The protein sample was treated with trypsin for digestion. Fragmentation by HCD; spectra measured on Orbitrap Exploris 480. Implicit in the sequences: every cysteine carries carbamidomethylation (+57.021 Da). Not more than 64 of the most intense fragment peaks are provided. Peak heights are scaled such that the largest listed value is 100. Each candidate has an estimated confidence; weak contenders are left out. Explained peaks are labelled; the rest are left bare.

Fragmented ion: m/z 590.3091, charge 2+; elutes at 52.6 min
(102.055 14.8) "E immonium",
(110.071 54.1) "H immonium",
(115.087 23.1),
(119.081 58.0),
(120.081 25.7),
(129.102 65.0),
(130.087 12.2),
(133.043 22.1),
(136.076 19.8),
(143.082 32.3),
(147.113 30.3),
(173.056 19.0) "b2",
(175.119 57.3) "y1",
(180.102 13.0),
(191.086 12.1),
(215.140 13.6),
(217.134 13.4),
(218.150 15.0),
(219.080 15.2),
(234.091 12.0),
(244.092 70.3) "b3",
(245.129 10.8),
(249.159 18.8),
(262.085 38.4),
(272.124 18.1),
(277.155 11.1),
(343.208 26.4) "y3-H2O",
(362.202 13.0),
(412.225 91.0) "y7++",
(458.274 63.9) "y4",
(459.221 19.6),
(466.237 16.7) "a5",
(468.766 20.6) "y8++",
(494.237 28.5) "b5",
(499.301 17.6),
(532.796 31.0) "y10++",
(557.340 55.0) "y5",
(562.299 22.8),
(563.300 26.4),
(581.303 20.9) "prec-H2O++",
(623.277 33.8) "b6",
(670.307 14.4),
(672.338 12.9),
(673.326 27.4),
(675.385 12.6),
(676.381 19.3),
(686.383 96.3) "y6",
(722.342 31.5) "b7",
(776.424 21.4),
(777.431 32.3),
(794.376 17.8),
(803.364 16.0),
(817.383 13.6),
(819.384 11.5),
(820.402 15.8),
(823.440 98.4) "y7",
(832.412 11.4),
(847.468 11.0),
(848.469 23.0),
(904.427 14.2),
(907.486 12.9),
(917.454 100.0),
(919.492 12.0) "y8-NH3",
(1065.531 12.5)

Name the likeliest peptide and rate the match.
1. DGALHEVPSVR: 0.99

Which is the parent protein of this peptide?
Thiolase (RL0592, Q1MLR8, Rhizobium johnstonii), residues 20 to 30; number of other genes with the same peptide: 14.

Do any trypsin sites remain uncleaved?
No, none.